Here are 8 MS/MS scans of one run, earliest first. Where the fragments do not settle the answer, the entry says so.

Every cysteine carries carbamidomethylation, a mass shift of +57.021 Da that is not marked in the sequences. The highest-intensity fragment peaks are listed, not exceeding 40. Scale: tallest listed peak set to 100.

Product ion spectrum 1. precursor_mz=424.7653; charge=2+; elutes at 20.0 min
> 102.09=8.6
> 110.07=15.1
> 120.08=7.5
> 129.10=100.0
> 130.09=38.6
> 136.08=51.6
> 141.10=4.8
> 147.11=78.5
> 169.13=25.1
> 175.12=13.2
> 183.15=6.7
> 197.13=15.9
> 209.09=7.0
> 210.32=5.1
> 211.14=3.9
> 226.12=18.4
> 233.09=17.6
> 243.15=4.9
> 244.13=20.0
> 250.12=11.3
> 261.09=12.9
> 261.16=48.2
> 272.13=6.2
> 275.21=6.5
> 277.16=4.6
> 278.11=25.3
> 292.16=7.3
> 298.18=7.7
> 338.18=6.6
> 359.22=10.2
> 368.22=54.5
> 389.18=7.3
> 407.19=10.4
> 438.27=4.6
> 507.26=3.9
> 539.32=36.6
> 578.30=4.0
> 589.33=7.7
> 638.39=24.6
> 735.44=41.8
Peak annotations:
| m/z | ion |
|---|---|
| 147.11 | y1+ |
| 275.21 | y2+ |
| 438.27 | y3+ |
| 539.32 | y4+ |
| 638.39 | y5+ |
| 735.44 | y6+ |
| 368.22 | y6++ |
| 211.14 | b2+ |
| 129.10 | y1-H2O+ |
| 130.09 | y1-NH3+ |
| 261.16 | y4-H2O++ |
| 359.22 | y6-H2O++ |
| 183.15 | a2+ |
| 169.13 | internal-PV-CO |
| 197.13 | internal-PV |
| 292.16 | internal-YK |
| 298.18 | internal-PVT |
| 589.33 | internal-PVTYK |
| 136.08 | Imm-Y |
Proposed peptide: IPVTYKK (highly likely)

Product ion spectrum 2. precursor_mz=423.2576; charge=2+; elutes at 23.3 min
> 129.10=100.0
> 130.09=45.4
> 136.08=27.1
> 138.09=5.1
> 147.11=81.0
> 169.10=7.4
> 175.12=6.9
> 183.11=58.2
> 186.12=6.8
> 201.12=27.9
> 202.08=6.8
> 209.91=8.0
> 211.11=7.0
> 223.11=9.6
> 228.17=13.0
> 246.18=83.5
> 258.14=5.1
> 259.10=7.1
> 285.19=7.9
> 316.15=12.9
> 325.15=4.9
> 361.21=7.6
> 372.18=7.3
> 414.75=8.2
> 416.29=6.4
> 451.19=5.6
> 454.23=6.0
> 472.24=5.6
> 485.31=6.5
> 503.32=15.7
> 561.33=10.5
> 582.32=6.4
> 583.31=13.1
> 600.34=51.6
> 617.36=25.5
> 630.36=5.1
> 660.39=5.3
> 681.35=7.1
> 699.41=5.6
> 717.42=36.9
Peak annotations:
| m/z | ion |
|---|---|
| 147.11 | y1+ |
| 246.18 | y2+ |
| 717.42 | y6+ |
| 258.14 | b2+ |
| 600.34 | b5+ |
| 699.41 | b6+ |
| 129.10 | y1-H2O+ |
| 130.09 | y1-NH3+ |
| 228.17 | y2-H2O+ |
| 582.32 | b5-H2O+ |
| 583.31 | b5-NH3+ |
| 414.75 | prec-NH3++ |
| 472.24 | internal-EKDV |
Proposed peptide: KEKDVVK (about even); or KIDKDVK (less likely)

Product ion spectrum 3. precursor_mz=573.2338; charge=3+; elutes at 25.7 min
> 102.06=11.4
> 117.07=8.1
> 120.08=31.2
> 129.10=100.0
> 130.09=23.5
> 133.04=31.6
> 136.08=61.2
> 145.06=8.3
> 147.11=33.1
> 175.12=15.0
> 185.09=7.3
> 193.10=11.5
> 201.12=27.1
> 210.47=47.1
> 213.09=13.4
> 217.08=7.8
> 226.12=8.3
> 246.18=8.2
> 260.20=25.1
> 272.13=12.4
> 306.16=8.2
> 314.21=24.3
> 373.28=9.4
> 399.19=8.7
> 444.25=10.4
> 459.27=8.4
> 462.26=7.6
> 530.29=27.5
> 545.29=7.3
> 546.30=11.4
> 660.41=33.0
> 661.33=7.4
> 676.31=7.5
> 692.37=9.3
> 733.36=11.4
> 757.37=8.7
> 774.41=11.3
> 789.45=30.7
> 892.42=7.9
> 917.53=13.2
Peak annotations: nothing assigned
Proposed peptide: unassigned

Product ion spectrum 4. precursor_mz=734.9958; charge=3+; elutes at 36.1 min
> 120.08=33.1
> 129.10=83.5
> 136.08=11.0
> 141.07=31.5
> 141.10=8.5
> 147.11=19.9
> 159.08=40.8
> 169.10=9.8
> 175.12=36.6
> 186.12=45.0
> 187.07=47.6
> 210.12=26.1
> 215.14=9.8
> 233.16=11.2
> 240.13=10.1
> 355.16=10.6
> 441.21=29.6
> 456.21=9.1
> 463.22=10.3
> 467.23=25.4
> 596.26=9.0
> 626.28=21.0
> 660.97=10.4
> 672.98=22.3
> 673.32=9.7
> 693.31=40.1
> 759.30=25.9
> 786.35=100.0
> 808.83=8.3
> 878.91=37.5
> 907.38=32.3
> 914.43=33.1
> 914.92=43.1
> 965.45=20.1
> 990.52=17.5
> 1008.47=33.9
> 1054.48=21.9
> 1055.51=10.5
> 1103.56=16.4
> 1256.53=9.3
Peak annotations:
| m/z | ion |
|---|---|
| 147.11 | y1+ |
| 463.22 | y4+ |
| 626.28 | y5+ |
| 907.38 | y8+ |
| 1054.48 | y9+ |
| 1256.53 | y11+ |
| 759.30 | y13++ |
| 808.83 | y14++ |
| 129.10 | y1-H2O+ |
| 355.16 | b3-H2O+ |
| 456.21 | b4-H2O+ |
| 120.08 | Imm-F |
| 136.08 | Imm-Y |
Proposed peptide: EDKTLVTCDSFGSHYSNDK (highly likely)

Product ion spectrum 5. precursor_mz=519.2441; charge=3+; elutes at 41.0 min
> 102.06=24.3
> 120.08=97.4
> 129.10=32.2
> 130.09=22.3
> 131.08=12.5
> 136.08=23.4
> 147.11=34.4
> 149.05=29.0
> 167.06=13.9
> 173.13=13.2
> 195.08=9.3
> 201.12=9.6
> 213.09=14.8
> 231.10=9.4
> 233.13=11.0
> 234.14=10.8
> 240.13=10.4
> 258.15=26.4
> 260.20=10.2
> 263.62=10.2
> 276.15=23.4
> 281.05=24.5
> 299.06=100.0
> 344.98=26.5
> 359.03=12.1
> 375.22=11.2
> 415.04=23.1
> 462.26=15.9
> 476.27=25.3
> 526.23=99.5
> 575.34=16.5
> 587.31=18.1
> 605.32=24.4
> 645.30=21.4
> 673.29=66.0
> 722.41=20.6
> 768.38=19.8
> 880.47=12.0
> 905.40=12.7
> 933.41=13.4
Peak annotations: nothing assigned
Proposed peptide: no confident match

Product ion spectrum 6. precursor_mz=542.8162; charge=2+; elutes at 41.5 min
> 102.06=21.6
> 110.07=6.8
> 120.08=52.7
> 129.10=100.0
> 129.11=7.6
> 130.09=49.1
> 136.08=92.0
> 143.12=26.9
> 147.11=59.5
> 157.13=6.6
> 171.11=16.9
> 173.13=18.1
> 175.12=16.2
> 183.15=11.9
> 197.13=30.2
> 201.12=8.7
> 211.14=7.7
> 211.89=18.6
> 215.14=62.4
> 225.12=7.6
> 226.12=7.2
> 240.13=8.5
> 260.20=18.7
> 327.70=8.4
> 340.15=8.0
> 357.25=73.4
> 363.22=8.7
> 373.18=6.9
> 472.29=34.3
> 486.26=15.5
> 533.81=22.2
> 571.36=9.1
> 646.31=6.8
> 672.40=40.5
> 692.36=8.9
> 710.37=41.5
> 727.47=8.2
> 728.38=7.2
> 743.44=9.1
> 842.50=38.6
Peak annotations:
| m/z | ion |
|---|---|
| 147.11 | y1+ |
| 260.20 | y2+ |
| 357.25 | y3+ |
| 727.47 | y6+ |
| 842.50 | y7+ |
| 728.38 | b6+ |
| 129.10 | y1-H2O+ |
| 130.09 | y1-NH3+ |
| 225.12 | b2-H2O+ |
| 340.15 | b3-H2O+ |
| 710.37 | b6-H2O+ |
| 102.06 | a1+ |
| 215.14 | a2+ |
| 533.81 | prec-H2O++ |
| 183.15 | internal-IP-CO |
| 211.14 | internal-IP |
| 486.26 | internal-LDEK |
Proposed peptide: ELDEKIPLK (highly likely)

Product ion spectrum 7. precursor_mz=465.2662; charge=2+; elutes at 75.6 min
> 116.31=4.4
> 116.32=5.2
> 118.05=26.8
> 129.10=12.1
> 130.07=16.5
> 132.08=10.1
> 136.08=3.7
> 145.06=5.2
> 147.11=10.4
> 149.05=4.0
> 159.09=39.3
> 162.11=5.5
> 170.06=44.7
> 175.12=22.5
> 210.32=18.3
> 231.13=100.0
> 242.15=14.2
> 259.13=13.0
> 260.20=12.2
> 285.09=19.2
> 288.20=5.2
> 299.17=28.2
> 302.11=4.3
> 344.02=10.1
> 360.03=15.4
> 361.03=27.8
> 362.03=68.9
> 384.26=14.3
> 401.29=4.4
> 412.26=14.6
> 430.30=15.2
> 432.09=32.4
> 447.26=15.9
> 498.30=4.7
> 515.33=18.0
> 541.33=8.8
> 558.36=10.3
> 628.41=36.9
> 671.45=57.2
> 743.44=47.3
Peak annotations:
| m/z | ion |
|---|---|
| 175.12 | y1+ |
| 288.20 | y2+ |
| 401.29 | y3+ |
| 515.33 | y4+ |
| 628.41 | y5+ |
| 743.44 | y6+ |
| 302.11 | b2+ |
| 384.26 | y3-NH3+ |
| 498.30 | y4-NH3+ |
| 159.09 | Imm-W |
Proposed peptide: WDLNIIR (highly likely)

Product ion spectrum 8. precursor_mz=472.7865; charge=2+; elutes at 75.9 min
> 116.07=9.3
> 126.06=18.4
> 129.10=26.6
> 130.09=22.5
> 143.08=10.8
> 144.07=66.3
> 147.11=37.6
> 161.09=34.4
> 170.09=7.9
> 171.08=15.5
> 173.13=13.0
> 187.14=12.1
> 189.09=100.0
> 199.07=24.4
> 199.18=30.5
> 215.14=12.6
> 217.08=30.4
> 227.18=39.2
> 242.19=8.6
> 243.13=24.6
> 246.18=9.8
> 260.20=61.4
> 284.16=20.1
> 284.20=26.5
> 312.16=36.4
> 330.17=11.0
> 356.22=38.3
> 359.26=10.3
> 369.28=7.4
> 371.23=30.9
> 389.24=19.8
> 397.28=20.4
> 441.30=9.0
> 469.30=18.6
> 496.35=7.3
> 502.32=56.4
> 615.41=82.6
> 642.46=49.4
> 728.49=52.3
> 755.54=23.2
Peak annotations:
| m/z | ion |
|---|---|
| 147.11 | y1+ |
| 389.24 | y3+ |
| 502.32 | y4+ |
| 615.41 | y5+ |
| 728.49 | y6+ |
| 217.08 | b2+ |
| 330.17 | b3+ |
| 129.10 | y1-H2O+ |
| 130.09 | y1-NH3+ |
| 371.23 | y3-H2O+ |
| 199.07 | b2-H2O+ |
| 312.16 | b3-H2O+ |
| 189.09 | a2+ |
| 199.18 | internal-IL-CO |
| 215.14 | internal-IE-CO |
| 227.18 | internal-IL |
| 243.13 | internal-IE |
| 356.22 | internal-IIE |
| 469.30 | internal-LIIE |
Proposed peptide: TDILIIEK (about even); or TDILIEIK (less likely)

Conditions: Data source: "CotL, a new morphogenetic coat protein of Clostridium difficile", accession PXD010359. organism=Clostridioides difficile 630. Spore protein pellets in 8 M urea/100 mM NH4HCO3, sonicated, reduced (TCEP), alkylated (iodoacetamide), digested with Lys-C then trypsin, C18 desalted; nLC-1000 coupled to Q Exactive HF, DDA. Protease for the digest: trypsin. Instrument: Q Exactive HF, HCD.